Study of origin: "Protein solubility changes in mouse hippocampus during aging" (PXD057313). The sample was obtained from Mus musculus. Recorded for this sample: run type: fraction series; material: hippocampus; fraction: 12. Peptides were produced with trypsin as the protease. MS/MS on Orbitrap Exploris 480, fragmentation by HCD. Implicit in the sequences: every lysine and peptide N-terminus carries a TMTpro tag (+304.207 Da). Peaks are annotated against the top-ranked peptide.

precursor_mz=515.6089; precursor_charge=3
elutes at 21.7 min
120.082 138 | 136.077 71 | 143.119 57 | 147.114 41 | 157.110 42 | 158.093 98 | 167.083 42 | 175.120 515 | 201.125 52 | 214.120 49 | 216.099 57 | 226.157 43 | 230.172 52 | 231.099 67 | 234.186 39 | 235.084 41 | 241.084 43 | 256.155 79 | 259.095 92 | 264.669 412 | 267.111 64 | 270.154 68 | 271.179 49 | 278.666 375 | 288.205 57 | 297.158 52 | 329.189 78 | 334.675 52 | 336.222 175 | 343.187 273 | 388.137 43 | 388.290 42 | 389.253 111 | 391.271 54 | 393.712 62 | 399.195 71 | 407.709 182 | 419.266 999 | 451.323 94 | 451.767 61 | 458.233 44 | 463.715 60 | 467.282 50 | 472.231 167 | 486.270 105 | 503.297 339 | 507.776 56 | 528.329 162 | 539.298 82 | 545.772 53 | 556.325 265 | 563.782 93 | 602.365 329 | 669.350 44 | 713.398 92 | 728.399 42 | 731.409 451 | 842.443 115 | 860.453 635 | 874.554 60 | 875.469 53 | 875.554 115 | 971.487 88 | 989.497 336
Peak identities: 860.45 (y7+); 175.12 (y1+); 731.41 (y6+); 278.67 (b2++); 503.30 (y4+); 989.50 (y8+); 602.37 (y5+); 343.19 (b3++); 556.33 (b2+); 407.71 (b4++); 472.23 (b5++); 528.33 (a2+); 842.44 (y7-H2O+); 389.25 (y3+); 486.27 (y4-NH3+); 158.09 (y1-NH3+); 563.78 (y9++); 713.40 (y6-H2O+); 259.10 (internal-EE); 971.49 (y8-H2O+); 539.30 (b2-NH3+); 399.20 (b4-NH3++); 270.15 (b2-NH3++); 231.10 (internal-EE-CO); 267.11 (internal-HE); 463.72 (b5-NH3++); 288.21 (y2+); 216.10 (internal-NT); 334.68 (b3-NH3++); 271.18 (y2-NH3+); 214.12 (internal-VN); 388.14 (internal-EEE); 241.08 (internal-EE-H2O); 157.11 (y1-H2O+)
Candidate: NHEEEVNTLR
How sure: near certain, 99%
Modified residues: only the fixed ones; Monoisotopic mass: 1543.7915 Da; Mass error: +8.6 ppm; Cleavages seen: 9 of 9; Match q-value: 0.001; Measured neutral mass: 1543.805 Da; Order not shown by the fragments: none